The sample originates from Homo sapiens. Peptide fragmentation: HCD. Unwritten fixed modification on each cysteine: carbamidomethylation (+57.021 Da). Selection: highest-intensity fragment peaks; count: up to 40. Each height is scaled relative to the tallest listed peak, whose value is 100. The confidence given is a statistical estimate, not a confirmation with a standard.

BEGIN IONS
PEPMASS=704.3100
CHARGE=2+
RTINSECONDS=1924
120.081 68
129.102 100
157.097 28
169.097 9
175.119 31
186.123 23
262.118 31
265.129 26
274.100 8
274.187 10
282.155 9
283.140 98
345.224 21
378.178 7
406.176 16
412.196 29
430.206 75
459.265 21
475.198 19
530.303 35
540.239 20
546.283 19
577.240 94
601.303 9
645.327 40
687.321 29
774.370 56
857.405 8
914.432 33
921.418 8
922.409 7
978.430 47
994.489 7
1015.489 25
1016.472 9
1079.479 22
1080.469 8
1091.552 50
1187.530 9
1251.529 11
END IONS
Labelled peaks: y1 +R (175.119); y2 +V (274.187); y3 +A (345.224); y4 +N (459.265); y5 +A (530.303); y6 +D (645.327); y7 +E (774.370); y8 +M[Oxidation] (921.418); y9 +G (978.430); y10 +T (1079.479); y10++ (540.239); y12 +GD (1251.529); b2 +GV (157.097); y8-CH4SO (857.405); y9-CH4SO (914.432); y12-CH4SO (1187.530); a2 (129.102); a3 (186.123)
Likeliest peptide: GVGDTGM[Oxidation]EDANAVR
Reliability: secure
Mass error: -3.0 ppm
Explained intensity: 44%
Protein: Sialic acid-binding Ig-like lectin 12 (SIGLEC12, Q96PQ1)
Species: Homo sapiens
Measured neutral mass: 1406.605 Da